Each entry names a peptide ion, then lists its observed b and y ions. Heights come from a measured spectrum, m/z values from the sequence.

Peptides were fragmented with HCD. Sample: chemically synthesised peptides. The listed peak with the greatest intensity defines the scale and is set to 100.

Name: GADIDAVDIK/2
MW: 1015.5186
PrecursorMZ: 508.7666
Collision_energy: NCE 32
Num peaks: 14
129.066 59 b(2)
147.113 17 y(1)
244.093 85 b(3)
260.197 53 y(2)
357.177 3 b(4)
375.224 30 y(3)
387.224 2 y(7)(2+)
472.204 2 b(5)
474.292 14 y(4)
543.241 1 b(6)
545.329 32 y(5)
660.356 100 y(6)
773.440 23 y(7)
888.467 30 y(8)

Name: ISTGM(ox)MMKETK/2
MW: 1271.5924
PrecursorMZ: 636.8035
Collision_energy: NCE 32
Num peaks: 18
147.113 36 y(1)
201.123 39 b(2)
248.160 45 y(2)
359.193 12 b(4)
377.203 11 y(3)
384.193 5 y(6)(2+)
457.711 6 y(7)(2+)
486.222 25 y(8)(2+)
505.298 7 y(4)
536.745 78 y(9)(2+)
580.261 70 y(10)(2+)
636.339 100 y(5)
914.414 16 y(7)
971.436 34 y(8)
1025.446 13 b(9)
1072.484 35 y(9)
1126.494 5 b(10)
1159.516 29 y(10)

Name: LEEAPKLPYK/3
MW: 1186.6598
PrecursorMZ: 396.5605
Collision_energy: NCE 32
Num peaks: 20
147.113 41 y(1)
204.118 3 y(3)(2+)
243.134 20 b(2)
310.176 26 y(2)
324.708 2 y(5)(2+)
372.177 5 b(3)
373.234 57 y(6)(2+)
391.226 1 b(7)(2+)
407.229 100 y(3)
408.753 18 y(7)(2+)
443.214 3 b(4)
473.274 3 y(8)(2+)
520.313 29 y(4)
537.795 7 y(9)(2+)
648.408 12 y(5)
668.361 6 b(6)
745.461 37 y(6)
781.445 3 b(7)
816.498 11 y(7)
945.540 1 y(8)

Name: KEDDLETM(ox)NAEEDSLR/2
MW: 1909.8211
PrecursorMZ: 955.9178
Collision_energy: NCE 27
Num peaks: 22
175.119 25 y(1)
373.172 38 b(3)
375.235 56 y(3)
488.199 78 b(4)
490.262 38 y(4)
601.283 25 b(5)
619.305 47 y(5)
712.322 22 y(12)(2+)
730.325 44 b(6)
748.347 34 y(6)
819.384 47 y(7)
831.373 22 b(7)
891.870 22 y(15)(2+)
933.427 47 y(8)
1080.463 38 y(9)
1181.510 100 y(10)
1310.553 69 y(11)
1423.637 41 y(12)
1536.601 34 b(13)
1538.664 25 y(13)
1653.691 25 y(14)
1736.717 19 b(15)